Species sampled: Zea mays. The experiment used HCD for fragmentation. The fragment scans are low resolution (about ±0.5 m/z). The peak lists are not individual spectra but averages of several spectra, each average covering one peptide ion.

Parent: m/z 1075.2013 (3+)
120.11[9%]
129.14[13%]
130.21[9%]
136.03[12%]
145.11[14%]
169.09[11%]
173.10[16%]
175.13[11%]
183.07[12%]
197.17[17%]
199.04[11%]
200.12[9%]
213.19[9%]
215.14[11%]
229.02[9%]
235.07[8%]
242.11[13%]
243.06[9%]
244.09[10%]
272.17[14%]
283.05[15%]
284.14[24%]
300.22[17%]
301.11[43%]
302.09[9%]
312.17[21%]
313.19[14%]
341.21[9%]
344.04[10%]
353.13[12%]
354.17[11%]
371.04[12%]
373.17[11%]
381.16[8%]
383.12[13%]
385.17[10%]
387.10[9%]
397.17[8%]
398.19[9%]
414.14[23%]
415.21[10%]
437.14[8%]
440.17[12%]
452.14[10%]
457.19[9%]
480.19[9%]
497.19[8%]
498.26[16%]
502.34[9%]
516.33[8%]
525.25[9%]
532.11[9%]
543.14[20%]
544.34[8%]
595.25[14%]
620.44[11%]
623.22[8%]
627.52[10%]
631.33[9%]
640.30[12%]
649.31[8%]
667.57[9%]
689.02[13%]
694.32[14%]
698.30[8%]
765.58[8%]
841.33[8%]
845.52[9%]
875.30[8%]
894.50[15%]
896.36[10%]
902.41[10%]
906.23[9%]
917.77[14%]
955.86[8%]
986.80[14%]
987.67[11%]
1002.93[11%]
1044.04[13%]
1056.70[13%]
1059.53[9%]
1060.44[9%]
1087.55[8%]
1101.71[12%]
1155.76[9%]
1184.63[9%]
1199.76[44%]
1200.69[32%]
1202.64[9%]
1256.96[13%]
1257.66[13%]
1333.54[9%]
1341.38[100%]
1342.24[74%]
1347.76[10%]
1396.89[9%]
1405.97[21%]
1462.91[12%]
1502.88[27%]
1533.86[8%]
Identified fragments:
* 136.03 = imm Y
* 145.11 = a2
* 173.10 = b2
* 242.11 = y2-H2O
* 283.05 = b3-H2O
* 301.11 = b3
* 373.17 = y3
* 397.17 = b4-NH3
* 414.14 = b4
* 502.34 = y4
* 525.25 = b5-H2O
* 543.14 = b5
* 544.34 = b5 iso1
* 623.22 = b6-NH3
* 631.33 = y5
* 640.30 = b6
* 694.32 = b7-NH3
* 845.52 = y7
* 1044.04 = y18²⁺
* 1087.55 = y9
* 1101.71 = y19²⁺
* 1184.63 = y10-H2O
* 1199.76 = y21²⁺
* 1202.64 = y10
* 1341.38 = y24²⁺
* 1405.97 = y25²⁺
Likeliest peptide: TAQLEPADPVDVYYESVGSDKNTLEEILK (prob. 99%)
Calculated mass: 3222.5820 Da